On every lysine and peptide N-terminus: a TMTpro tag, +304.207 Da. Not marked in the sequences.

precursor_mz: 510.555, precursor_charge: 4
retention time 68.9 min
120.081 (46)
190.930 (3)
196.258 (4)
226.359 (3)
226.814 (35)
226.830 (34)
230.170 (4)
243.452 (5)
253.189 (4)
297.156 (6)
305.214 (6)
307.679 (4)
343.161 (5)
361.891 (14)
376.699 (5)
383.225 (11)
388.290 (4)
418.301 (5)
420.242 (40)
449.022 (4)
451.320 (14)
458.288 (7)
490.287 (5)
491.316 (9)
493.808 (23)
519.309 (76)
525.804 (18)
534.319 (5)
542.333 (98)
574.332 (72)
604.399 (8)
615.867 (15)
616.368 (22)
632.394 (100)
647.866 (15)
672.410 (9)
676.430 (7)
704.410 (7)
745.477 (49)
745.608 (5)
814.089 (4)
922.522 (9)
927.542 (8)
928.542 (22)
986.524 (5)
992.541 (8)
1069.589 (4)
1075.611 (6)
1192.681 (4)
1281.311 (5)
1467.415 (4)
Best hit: DVILFPAM(+15.99)RPQK
ID confidence: 0.99
Matched intensity: 74%; Bonds covered: 9 of 11; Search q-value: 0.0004; Precursor neutral mass: 2038.191 Da
Annotation:
- y1, 451.320
- y3, 676.430
- y5++, 490.287
- y6++, 525.804
- y7++, 574.332
- y7+++, 383.225
- y8++, 647.866
- y9++, 704.410
- b1, 420.242
- b2, 519.309
- b3, 632.394
- b4, 745.477
- y5-CH4SO++, 458.288
- y6-CH4SO++, 493.808
- y7-CH4SO++, 542.333
- y8-CH4SO++, 615.867
- y9-CH4SO++, 672.410
- a2, 491.316
- a3, 604.399
- immonium F, 120.081
- whole tag, 305.214
- y8-CH4SO++ iso1, 616.368

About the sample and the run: Digested with trypsin. The instrument was Orbitrap Fusion Lumos.